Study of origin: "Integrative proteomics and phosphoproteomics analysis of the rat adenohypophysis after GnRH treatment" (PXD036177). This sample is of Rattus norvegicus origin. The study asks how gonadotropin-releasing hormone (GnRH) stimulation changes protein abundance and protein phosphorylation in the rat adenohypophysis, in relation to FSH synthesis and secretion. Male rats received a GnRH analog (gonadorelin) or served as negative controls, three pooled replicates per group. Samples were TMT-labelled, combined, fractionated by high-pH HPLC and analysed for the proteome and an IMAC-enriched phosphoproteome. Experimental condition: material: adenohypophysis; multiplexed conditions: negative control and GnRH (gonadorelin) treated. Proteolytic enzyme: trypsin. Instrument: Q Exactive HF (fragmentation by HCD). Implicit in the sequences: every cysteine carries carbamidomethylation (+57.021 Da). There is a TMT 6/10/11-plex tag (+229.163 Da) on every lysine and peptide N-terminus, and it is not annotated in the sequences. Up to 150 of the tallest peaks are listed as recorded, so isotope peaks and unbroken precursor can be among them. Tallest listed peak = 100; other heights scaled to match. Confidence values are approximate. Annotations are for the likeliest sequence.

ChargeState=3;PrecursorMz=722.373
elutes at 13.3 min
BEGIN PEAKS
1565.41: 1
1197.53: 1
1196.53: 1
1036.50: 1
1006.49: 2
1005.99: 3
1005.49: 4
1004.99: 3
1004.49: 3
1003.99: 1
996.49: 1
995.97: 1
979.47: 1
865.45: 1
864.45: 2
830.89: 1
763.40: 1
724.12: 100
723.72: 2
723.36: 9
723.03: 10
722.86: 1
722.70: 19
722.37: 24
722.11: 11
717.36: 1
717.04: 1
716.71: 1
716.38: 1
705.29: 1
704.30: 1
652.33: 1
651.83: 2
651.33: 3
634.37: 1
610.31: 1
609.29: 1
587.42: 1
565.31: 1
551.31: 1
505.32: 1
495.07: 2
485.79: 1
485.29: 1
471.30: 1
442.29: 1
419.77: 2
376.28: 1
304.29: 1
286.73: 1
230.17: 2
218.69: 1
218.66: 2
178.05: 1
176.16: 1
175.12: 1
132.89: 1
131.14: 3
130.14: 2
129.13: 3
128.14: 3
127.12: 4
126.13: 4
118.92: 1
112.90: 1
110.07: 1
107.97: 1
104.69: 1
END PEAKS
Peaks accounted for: imm(H) at 110.07; reporter ion at 126.13; reporter ion at 127.12; reporter ion at 128.14; reporter ion at 129.13; reporter ion at 130.14; reporter ion at 131.14; tag ion at 230.17; y1 at 376.28; b3++ at 419.77; b4++ at 485.29; b4++ isotope at 485.79; y2 at 505.32; b5++ at 565.31; b1 at 587.42; y3 at 634.37; b7++ at 651.33; b7++ isotope at 651.83; precursor-H2O+++ at 716.38; precursor-H2O+++ isotope at 716.71; precursor-H2O+++ 2nd isotope at 717.04; precursor-H2O+++ 3rd isotope at 717.36; precursor+++ at 722.37; precursor+++ isotope at 722.70; y4 at 763.40; b10++ at 830.89; y5 at 864.45; y5 isotope at 865.45; y6 at 979.47; y7 at 1036.50; y8 at 1196.53; y8 isotope at 1197.53
Ranked matches:
1. KHNMCGDTEEEK	good, 90%
Mods: only the fixed ones
Formula: C81[13C]12H152N21[15N]3O30S2
Monoisotopic mass: 2164.0861 Da
Explained intensity: 35%
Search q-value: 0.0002
Source protein: Glutathione S-transferase Mu 5 (Gstm5, Q9Z1B2)
Protein positions: 87-98